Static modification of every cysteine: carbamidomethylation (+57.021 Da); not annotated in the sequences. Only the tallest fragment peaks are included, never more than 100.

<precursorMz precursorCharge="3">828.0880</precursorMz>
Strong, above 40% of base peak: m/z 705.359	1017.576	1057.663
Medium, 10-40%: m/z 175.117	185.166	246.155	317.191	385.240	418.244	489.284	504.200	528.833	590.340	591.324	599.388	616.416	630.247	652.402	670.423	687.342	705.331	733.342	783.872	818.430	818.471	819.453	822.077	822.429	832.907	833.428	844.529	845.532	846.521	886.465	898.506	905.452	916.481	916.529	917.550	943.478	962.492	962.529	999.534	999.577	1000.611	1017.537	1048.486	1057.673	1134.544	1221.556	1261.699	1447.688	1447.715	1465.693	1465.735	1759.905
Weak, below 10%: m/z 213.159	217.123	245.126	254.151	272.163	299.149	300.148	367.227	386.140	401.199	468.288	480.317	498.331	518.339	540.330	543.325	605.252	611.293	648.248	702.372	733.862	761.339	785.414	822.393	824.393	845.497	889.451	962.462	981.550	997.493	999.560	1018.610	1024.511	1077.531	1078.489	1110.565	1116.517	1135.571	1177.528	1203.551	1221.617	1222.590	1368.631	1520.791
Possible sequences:
- LGTLLTAM[+15.9949]VTPFSGDGSLDTATAAR, probability 99%
Precursor mass error: +0.0 ppm; Explained intensity: 51%; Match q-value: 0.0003; Neutral mass: 2481.242 Da
What each peak is: 175.117 [y1] | 245.126 [internal PF] | 246.155 [y2] | 254.151 [b3-H2O] | 272.163 [b3] | 317.191 [y3] | 367.227 [b4-H2O] | 385.240 [b4] | 401.199 [y4-NH3] | 418.244 [y4] | 480.317 [b5-H2O] | 489.284 [y5] | 498.331 [b5] | 590.340 [y6] | 599.388 [b6] | 611.293 [y13++] | 652.402 [b7-H2O] | 670.423 [b7] | 687.342 [y7-H2O] | 705.359 [y7] | 733.342 [y15++] | 783.872 [y16++] | 818.430 [y8] | 822.077 [prec-H2O+++] | 822.429 [prec-NH3+++] | 824.393 [y17-H2O++] | 833.428 [y17++] | 898.506 [b9-H2O] | 905.452 [y9] | 916.529 [b9] | 962.492 [y10] | 999.560 [b10-H2O] | 1017.576 [b10] | 1077.531 [y11] | 1116.517 [y12-H2O] | 1134.544 [y12] | 1203.551 [y13-H2O] | 1221.556 [y13] | 1261.699 [b12] | 1368.631 [y14] | 1447.688 [y15-H2O] | 1465.693 [y15] | 1520.791 [b15] | 1759.905 [b18-H2O]

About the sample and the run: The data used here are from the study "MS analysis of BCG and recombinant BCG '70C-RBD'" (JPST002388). The sample: organism: Mycobacterium bovis BCG; medium: Sauton medium; extract: SDS-PAGE gel band, in-gel trypsin digest. Proteins were cut into peptides with trypsin. What were the spectra measured on? TripleTOF 5600.